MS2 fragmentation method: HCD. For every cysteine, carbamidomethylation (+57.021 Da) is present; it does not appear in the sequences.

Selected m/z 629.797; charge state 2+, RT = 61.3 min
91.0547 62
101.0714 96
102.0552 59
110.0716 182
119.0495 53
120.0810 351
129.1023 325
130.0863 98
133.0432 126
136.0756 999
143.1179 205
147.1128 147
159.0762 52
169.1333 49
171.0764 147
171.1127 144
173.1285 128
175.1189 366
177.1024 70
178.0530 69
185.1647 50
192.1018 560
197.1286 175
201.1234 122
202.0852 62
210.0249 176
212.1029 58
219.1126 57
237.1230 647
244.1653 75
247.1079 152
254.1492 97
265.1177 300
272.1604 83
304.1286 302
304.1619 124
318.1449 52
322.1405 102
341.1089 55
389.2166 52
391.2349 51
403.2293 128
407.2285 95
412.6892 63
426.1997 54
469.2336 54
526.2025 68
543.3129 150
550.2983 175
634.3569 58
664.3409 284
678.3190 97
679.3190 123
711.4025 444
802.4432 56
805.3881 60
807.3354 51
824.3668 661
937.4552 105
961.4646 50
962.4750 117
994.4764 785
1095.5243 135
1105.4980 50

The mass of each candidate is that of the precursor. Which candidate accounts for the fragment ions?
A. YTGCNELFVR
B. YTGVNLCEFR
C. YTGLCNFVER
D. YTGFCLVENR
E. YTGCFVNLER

Answer: C
Matched b and y ions by option: 8 for A, 7 for B, 13 for C, 7 for D and 9 for E.

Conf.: confident, 99%
Matched peaks:
- immonium E, 102.0552
- immonium F, 120.0810
- immonium C(cam), 133.0432
- immonium Y, 136.0756
- int. GL-CO, 143.1179
- int. TG, 159.0762
- int. GL, 171.1127
- y1, 175.1189
- a2, 237.1230
- b2-H2O, 247.1079
- int. TGL-H2O, 254.1492
- b2, 265.1177
- int. TGL, 272.1604
- b3-H2O, 304.1286
- y2, 304.1619
- b3, 322.1405
- y3, 403.2293
- y6++, 412.6892
- y7++, 469.2336
- y4, 550.2983
- y5, 664.3409
- y6, 824.3668
- y7, 937.4552
- y8, 994.4764
- y9, 1095.5243